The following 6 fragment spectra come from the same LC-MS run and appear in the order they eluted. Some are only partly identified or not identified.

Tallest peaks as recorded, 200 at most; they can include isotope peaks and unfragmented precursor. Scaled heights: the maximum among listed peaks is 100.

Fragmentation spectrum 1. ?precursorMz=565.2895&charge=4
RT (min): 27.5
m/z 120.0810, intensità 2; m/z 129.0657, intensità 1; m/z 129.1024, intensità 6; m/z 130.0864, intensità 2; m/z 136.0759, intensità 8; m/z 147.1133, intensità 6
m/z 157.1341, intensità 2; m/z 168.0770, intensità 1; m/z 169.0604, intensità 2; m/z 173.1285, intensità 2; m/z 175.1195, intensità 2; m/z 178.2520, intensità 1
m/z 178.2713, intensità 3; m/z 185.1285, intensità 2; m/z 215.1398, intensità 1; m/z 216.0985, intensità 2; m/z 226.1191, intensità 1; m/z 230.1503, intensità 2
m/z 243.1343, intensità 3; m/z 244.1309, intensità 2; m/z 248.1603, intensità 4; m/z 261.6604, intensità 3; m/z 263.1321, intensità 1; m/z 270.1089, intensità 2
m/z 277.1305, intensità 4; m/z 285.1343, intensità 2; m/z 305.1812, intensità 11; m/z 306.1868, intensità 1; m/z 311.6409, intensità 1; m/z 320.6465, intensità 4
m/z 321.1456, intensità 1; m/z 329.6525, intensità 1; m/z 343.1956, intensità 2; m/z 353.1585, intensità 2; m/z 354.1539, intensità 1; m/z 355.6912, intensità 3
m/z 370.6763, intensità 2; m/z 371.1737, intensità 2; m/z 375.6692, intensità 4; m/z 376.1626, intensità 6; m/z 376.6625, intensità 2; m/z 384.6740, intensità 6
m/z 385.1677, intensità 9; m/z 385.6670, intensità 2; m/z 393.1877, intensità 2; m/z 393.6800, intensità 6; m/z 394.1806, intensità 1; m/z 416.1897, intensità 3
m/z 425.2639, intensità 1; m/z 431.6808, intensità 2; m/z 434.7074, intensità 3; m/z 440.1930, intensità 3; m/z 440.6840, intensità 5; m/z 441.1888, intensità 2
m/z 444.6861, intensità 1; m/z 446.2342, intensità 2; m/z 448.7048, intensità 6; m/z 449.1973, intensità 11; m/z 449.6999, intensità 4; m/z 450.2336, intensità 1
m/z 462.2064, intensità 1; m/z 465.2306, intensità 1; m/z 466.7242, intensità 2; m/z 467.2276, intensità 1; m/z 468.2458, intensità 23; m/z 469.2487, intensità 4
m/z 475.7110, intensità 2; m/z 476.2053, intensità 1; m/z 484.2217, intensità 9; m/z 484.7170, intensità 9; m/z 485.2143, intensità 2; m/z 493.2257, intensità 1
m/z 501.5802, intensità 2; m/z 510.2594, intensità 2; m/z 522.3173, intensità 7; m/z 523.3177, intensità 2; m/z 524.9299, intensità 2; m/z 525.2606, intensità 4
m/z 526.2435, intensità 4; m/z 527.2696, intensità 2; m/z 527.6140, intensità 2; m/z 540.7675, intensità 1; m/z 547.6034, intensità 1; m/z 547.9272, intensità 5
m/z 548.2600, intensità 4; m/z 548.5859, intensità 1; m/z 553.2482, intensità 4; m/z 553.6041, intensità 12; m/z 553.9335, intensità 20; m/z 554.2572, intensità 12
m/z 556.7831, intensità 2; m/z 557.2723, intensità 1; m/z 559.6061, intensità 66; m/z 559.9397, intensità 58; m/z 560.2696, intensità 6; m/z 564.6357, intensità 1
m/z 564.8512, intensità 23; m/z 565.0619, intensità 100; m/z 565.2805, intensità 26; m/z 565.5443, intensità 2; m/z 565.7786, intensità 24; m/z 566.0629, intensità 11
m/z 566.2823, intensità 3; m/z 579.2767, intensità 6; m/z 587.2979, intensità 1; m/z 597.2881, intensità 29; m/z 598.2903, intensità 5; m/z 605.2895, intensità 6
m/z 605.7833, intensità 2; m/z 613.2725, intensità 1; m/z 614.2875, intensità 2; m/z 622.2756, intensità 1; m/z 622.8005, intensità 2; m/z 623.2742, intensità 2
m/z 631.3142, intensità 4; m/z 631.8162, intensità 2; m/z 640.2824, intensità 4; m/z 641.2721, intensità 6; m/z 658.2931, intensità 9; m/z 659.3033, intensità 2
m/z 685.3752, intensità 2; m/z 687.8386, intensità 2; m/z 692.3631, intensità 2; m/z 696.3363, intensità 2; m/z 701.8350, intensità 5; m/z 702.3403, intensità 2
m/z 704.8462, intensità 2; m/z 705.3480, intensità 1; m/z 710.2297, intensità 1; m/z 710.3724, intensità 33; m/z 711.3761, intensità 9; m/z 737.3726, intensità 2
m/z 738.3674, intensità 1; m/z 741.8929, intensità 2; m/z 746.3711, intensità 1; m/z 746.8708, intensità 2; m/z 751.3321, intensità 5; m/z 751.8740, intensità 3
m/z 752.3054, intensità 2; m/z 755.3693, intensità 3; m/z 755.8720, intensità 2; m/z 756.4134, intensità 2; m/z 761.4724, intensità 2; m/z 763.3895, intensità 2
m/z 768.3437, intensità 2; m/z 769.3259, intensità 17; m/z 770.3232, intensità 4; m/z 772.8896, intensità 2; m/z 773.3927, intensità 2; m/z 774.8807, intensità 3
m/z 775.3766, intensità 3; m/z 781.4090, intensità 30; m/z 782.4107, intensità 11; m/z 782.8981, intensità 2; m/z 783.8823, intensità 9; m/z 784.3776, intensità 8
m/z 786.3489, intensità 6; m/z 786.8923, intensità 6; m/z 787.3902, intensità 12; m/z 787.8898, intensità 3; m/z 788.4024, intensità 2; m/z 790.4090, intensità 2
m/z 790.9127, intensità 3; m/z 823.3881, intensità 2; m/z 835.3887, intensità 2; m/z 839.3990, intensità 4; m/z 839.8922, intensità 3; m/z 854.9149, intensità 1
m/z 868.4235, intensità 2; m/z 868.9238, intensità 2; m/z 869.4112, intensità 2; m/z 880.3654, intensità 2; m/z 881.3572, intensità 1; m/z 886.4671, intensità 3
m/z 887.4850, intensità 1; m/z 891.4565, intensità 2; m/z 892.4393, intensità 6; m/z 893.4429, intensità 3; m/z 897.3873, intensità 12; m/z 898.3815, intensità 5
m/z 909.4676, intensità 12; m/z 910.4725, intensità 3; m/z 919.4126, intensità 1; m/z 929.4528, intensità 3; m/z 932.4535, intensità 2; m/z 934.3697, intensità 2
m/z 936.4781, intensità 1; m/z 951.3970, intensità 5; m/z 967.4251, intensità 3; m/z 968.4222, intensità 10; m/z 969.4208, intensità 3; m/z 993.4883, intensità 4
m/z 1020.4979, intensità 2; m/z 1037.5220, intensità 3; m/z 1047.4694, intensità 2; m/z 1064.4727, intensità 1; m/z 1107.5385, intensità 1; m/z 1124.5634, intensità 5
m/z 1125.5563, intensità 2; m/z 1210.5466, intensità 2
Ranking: {"ADLSLVDALTEPPPEIEGEIK plus a sodium ion in place of a proton (+21.982 Da), site not determined": 0.40}
Peak assignments: 129.1024 is y1-H2O, 130.0864 is y1-NH3, 147.1133 is y1, 169.0604 is b2-H2O, 355.6912 is y6^2+, 450.2336 is y4-H2O, 468.2458 is y4, 469.2487 is y4 iso1, 556.7831 is y10-H2O^2+, 557.2723 is y10-NH3^2+, 579.2767 is y5-H2O, 597.2881 is y5, 598.2903 is y5 iso1, 692.3631 is y6-H2O, 710.3724 is y6, 711.3761 is y6 iso1, 737.3726 is y13^2+, 772.8896 is y14^2+, 773.3927 is y14^2+ iso1, 839.3990 is y7, 936.4781 is y8

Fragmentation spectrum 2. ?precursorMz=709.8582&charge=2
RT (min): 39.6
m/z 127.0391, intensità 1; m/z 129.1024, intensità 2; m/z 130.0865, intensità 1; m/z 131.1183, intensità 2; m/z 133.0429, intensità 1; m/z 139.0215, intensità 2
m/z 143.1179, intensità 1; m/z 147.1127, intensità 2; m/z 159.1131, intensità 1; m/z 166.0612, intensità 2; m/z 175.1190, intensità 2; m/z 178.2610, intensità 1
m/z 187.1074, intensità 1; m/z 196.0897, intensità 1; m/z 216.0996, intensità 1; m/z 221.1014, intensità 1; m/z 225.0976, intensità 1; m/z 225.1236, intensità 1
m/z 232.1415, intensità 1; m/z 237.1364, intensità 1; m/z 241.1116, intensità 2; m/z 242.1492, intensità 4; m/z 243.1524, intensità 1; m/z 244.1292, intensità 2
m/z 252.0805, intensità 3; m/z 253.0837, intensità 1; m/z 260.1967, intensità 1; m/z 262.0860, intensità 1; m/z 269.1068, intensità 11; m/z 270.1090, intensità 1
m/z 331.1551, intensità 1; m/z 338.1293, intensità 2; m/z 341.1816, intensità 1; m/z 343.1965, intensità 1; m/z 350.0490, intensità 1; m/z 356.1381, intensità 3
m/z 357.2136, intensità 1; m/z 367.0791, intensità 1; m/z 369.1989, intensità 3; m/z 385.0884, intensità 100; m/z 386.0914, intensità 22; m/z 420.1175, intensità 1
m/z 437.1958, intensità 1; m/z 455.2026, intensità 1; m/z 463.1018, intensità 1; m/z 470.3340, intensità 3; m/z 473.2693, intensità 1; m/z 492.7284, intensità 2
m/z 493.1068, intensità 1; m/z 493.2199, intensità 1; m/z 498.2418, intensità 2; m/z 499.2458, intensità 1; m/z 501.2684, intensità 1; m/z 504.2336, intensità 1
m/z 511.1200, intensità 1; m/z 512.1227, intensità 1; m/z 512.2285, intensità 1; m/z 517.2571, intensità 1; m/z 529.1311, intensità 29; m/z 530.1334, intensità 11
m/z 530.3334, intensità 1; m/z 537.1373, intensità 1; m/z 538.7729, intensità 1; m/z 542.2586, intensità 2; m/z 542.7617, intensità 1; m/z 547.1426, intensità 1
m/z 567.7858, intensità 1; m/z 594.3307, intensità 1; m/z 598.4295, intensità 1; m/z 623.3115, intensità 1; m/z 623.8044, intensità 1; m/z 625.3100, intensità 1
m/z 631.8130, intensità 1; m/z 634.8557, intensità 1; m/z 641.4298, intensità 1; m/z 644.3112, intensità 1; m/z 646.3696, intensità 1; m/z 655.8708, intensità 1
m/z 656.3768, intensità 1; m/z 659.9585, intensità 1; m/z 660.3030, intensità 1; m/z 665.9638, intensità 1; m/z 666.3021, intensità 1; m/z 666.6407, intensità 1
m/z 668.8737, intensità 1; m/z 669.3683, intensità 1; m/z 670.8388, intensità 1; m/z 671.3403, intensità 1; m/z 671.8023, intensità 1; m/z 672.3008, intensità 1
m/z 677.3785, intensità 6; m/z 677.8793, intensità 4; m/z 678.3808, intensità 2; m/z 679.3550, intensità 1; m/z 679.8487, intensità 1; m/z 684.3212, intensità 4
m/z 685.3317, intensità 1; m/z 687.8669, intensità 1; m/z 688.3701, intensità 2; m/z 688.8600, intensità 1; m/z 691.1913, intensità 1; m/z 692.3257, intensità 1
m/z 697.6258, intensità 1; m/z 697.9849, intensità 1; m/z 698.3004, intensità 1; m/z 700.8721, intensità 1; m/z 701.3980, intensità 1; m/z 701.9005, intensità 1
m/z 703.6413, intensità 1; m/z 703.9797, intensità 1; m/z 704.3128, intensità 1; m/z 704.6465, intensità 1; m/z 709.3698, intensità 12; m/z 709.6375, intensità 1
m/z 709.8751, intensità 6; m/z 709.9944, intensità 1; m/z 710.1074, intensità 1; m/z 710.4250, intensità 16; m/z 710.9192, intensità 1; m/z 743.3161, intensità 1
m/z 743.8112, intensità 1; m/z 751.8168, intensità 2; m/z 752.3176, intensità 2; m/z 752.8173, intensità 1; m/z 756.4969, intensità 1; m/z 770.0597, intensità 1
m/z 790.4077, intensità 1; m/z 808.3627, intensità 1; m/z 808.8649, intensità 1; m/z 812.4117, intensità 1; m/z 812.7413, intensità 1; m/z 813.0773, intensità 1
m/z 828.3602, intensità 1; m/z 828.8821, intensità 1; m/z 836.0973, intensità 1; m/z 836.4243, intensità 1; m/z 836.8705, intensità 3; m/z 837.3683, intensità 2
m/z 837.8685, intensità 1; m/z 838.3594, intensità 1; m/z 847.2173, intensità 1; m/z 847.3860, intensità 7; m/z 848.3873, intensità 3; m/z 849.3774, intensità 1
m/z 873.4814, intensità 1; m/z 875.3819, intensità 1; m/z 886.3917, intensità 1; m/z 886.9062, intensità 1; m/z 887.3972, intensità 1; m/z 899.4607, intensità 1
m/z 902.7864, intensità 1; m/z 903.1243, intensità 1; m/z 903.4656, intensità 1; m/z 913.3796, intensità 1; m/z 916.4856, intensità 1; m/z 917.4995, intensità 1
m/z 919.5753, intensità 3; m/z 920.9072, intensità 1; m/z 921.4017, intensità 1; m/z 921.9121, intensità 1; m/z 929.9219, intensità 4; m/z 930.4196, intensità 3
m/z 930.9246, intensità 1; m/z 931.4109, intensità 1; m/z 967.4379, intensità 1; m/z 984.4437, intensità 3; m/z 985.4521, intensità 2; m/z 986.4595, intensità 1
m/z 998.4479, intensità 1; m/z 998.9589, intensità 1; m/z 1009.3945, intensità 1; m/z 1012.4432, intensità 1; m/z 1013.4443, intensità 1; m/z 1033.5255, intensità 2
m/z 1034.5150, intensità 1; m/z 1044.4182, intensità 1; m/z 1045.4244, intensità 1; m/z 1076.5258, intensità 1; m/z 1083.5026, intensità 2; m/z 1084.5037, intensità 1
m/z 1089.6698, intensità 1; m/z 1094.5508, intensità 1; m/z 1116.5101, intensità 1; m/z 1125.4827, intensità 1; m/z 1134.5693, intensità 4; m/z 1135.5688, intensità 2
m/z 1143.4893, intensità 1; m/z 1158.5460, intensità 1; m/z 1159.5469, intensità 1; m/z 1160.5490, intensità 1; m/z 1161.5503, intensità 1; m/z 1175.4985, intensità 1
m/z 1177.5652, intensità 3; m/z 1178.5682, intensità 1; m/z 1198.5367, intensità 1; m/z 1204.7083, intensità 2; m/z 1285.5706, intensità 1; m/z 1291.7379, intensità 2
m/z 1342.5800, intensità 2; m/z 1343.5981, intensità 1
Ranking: {"LQTC[Carbamidomethyl]C[Carbamidomethyl]DK[Carbamyl]PLLK": 0.35}
Peak assignments: 129.1024 is y1-H2O, 130.0865 is y1-NH3, 133.0429 is imm C(cam), 147.1127 is y1, 225.1236 is b2-NH3, 242.1492 is b2, 243.1524 is b2 iso1, 260.1967 is y2, 343.1965 is b3, 470.3340 is y4, 538.7729 is y8^2+, 641.4298 is y5, 644.3112 is y10-H2O^2+, 899.4607 is y7-NH3, 916.4856 is y7, 1076.5258 is y8, 1159.5469 is y9-H2O, 1160.5490 is y9-NH3, 1161.5503 is y9-NH3 iso1, 1177.5652 is y9, 1178.5682 is y9 iso1

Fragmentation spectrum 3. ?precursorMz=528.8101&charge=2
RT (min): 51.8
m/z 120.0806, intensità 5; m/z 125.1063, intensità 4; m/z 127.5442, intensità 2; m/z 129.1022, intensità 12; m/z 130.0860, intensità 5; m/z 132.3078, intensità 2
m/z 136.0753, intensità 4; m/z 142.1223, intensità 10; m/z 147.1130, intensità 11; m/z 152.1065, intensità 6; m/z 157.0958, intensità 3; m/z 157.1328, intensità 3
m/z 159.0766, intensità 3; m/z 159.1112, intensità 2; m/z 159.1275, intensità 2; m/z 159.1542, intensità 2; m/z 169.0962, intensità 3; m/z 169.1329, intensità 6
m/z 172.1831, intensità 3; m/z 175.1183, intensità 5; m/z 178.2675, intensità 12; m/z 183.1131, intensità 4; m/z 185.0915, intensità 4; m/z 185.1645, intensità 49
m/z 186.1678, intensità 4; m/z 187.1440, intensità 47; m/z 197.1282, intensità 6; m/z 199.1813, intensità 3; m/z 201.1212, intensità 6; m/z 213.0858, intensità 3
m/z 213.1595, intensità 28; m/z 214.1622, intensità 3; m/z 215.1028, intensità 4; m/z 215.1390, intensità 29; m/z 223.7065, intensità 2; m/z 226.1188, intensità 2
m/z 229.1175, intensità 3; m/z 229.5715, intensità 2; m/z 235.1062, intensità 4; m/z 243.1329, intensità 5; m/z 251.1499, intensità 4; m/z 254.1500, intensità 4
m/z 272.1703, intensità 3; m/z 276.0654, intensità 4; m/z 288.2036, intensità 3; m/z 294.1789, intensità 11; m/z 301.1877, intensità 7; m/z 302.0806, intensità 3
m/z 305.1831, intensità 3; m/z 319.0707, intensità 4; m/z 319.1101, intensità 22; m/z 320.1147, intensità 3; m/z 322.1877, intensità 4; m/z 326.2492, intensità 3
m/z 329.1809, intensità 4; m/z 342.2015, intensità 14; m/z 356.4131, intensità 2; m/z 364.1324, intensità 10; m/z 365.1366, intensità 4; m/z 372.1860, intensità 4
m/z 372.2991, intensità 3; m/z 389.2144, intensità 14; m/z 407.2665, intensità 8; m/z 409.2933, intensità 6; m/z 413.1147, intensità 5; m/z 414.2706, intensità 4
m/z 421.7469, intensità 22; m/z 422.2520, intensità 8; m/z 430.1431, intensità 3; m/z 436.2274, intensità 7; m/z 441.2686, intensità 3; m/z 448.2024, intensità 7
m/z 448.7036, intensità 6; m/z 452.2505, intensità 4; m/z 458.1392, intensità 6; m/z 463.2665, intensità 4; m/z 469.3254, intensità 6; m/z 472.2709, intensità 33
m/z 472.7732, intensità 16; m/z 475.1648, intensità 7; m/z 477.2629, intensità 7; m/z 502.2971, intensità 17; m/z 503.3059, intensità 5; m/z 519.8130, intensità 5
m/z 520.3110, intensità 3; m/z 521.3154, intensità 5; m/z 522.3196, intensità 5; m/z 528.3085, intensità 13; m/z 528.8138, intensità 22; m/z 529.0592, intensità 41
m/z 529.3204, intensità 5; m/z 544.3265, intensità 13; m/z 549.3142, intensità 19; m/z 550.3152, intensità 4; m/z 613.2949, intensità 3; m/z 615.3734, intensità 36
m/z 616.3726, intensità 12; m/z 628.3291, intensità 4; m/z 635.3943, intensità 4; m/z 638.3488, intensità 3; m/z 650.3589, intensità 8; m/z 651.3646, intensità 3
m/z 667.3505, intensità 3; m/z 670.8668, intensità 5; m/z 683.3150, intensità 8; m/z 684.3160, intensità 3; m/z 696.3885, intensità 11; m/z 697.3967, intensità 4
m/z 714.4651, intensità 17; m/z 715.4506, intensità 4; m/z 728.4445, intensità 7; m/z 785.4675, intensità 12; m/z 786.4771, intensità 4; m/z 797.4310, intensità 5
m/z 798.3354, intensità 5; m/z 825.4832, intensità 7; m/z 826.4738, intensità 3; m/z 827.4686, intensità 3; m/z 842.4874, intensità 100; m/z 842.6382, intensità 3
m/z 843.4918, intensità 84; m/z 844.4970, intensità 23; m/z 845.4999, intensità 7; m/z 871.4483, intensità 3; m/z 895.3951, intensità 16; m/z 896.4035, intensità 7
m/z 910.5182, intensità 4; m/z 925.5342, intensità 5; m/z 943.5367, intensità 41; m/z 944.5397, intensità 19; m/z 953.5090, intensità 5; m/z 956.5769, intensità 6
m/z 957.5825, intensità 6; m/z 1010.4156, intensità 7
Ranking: {"LTGGIAHLFK": 0.90}
Chemical formula: C50H81N13O12
Error: -6.7 ppm
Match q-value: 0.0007
Protein: Dihydrolipoyl dehydrogenase, mitochondrial (Dld, O08749)
Residues whose order the peaks leave open: I5-A6
Peak assignments: 120.0806 is imm F, 129.1022 is y1-H2O, 130.0860 is y1-NH3, 147.1130 is y1, 159.0766 is int. TG, 187.1440 is a2, 197.1282 is b2-H2O, 215.1390 is b2, 251.1499 is int. HL, 254.1500 is b3-H2O, 294.1789 is y2, 301.1877 is a4, 322.1877 is int. IAH, 329.1809 is b4, 407.2665 is y3, 421.7469 is y8^2+, 422.2520 is y8^2+ iso1, 463.2665 is y9-H2O^2+, 472.2709 is y9^2+, 472.7732 is y9^2+ iso1, 519.8130 is precursor-H2O^2+, 520.3110 is precursor-H2O^2+ iso1, 528.8138 is precursor^2+, 529.3204 is precursor^2+ iso1, 544.3265 is y4, 650.3589 is b7, 651.3646 is b7 iso1, 728.4445 is y6, 785.4675 is y7, 786.4771 is y7 iso1, 842.4874 is y8, 843.4918 is y8 iso1, 844.4970 is y8 iso2, 845.4999 is y8 iso3, 910.5182 is b9, 925.5342 is y9-H2O, 943.5367 is y9, 944.5397 is y9 iso1

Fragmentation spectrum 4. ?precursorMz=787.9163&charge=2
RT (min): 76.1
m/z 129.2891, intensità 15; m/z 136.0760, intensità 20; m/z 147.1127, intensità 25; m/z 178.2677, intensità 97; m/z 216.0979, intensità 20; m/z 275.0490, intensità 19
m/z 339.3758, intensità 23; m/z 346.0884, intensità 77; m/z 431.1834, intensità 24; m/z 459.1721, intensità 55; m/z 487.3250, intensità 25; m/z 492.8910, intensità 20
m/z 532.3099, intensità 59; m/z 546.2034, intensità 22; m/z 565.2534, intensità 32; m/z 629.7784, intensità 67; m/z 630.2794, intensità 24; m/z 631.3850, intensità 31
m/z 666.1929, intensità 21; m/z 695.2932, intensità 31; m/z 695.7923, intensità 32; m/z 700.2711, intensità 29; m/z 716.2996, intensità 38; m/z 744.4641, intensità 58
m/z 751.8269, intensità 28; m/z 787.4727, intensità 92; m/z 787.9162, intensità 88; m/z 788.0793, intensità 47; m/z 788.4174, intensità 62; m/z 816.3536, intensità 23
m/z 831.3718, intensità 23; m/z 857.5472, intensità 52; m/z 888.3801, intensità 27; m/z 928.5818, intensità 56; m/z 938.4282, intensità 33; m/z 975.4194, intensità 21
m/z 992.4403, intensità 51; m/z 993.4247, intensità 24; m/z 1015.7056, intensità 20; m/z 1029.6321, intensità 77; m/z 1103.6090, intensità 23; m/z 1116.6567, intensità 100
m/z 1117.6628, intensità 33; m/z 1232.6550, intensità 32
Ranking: {"C[Pyro-carbamidomethyl]MALSTAILVGEAKK": 0.75}
Peak assignments: 147.1127 is y1, 275.0490 is b2, 346.0884 is b3, 459.1721 is b4, 532.3099 is y5, 546.2034 is b5, 631.3850 is y6, 700.2711 is b7-H2O, 744.4641 is y7, 787.9162 is precursor^2+, 788.4174 is precursor^2+ iso1, 831.3718 is b8, 857.5472 is y8, 928.5818 is y9, 1029.6321 is y10, 1116.6567 is y11, 1117.6628 is y11 iso1

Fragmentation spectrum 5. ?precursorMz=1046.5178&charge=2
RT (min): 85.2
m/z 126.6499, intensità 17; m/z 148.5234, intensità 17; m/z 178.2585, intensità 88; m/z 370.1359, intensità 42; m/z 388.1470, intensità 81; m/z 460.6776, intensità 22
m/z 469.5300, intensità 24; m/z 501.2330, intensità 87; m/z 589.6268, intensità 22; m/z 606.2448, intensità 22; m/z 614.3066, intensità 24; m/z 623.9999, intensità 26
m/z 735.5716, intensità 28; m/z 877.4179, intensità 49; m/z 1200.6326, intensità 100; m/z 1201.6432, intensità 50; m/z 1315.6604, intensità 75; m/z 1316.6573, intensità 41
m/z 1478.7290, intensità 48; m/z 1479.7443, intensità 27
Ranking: {"[Carbamyl]-ETNLLYDPLLSASSNQQR": 0.40}
Peak assignments: 370.1359 is b3-H2O, 388.1470 is b3, 501.2330 is b4, 614.3066 is b5, 877.4179 is y8, 1200.6326 is y11, 1201.6432 is y11 iso1, 1315.6604 is y12, 1316.6573 is y12 iso1, 1478.7290 is y13, 1479.7443 is y13 iso1

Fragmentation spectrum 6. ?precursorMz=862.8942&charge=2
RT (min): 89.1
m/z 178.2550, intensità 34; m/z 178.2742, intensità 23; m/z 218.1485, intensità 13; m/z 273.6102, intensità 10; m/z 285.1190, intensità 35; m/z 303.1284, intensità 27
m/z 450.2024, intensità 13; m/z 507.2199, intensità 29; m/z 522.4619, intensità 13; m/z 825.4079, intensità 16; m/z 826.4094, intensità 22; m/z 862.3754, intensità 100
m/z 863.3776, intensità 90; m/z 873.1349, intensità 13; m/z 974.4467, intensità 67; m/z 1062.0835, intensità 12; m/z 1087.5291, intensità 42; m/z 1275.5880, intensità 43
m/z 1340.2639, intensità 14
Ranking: {"[Carbamyl]-TTGFGMIYDSLDYAK": 0.40}
Peak assignments: 218.1485 is y2, 285.1190 is b3-H2O, 303.1284 is b3, 450.2024 is b4, 507.2199 is b5, 974.4467 is y8, 1087.5291 is y9, 1275.5880 is y11

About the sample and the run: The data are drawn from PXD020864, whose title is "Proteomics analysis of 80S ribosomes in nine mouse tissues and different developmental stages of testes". The sample was taken from Mus musculus. Recorded for this sample: material: kidney; time: adult; extract: 80S ribosome (monosome) proteins. Protease for the digest: trypsin. Instrument and fragmentation method: Orbitrap Fusion Lumos, HCD.